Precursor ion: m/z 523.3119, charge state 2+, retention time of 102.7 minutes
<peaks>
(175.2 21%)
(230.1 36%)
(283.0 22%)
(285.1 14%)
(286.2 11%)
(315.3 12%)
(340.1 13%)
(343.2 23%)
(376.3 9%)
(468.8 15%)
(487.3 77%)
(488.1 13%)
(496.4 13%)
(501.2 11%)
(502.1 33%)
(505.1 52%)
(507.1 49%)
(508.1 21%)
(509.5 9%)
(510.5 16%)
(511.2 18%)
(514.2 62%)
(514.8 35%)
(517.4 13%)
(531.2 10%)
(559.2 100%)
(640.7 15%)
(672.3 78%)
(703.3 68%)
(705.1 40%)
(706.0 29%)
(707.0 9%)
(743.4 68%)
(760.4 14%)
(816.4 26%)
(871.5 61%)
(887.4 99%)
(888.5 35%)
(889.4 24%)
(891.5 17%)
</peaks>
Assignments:
y1	175.2
y2-H2O	285.1
a1	315.3
b1	343.2
y4	487.3
y4 M+1	488.1
precursor-H2O^2	514.2
a3	531.2
b3	559.2
b4	672.3
y6	703.3
b5	743.4
b6	871.5
Top candidate: [+229.1629]-LSEIAQR (98%)
Chemical formula: C42[13C]4H81N12[15N]O14 | Theoretical neutral mass: 1044.6130 Da | Intensity explained: 47% | Backbone bonds with an ion: 5 of 6 | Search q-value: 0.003 | Source protein: Fructose-bisphosphate aldolase B (Aldob, P00884) | Residues: 16-22 | Residues the ladder does not order: S2-E3

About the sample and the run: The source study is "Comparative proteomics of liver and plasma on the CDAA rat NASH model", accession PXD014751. This one is from Rattus norvegicus. The sample: strain: Han Wistar (RjHan:WI); time: 12 weeks on diet; diet: CDAA and CSAA animals mixed in one TMT plex. Proteins were subjected to digestion with trypsin. Instrument: Orbitrap Fusion Lumos; fragmentation: CID. Expect fragment mass errors of up to 0.5 m/z.